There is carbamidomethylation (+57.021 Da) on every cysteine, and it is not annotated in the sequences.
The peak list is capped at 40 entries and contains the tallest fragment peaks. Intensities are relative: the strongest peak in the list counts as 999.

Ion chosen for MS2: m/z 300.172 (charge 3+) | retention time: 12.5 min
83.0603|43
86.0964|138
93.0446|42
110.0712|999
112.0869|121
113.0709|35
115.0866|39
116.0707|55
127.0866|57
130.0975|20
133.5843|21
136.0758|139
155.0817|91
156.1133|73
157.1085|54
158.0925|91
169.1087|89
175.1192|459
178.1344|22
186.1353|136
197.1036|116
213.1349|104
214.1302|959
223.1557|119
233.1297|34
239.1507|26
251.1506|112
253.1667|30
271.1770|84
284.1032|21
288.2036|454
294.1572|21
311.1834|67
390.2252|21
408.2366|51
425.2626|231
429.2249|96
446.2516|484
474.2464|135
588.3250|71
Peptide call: RGPYHLR, firm
Chemical formula: C40H63N15O9
Share of listed intensity explained: 89%
From protein: Ribosomal protein RPL13A (RPL13A, A0A125YU06)
Protein positions: 151-157
Neutral mass: 897.494 Da
Order not shown by the fragments: R1-G2
Annotated peaks: 86.10 immonium L/I, 110.07 immonium H, 112.09 immonium R-NH3, 127.09 GP-CO internal, 136.08 immonium Y, 155.08 GP internal, 157.11 y1-H2O, 158.09 y1-NH3, 175.12 y1, 186.14 a2, 197.10 b2-NH3, 213.13 y3 2+, 214.13 b2, 223.16 HL-CO internal, 251.15 HL internal, 271.18 y2-NH3, 288.20 y2, 294.16 b3-NH3, 311.18 b3, 408.24 y3-NH3, 425.26 y3, 446.25 a4, 474.25 b4, 588.33 y4

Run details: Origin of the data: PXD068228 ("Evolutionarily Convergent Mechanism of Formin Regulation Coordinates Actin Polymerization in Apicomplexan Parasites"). The sample was taken from Toxoplasma gondii ME49. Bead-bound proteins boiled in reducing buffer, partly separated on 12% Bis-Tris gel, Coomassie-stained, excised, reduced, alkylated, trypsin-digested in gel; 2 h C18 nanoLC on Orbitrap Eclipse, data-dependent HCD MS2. Sample details: strain: ME49; extract: in-gel tryptic digest. Digested with trypsin. Instrument | Orbitrap Eclipse.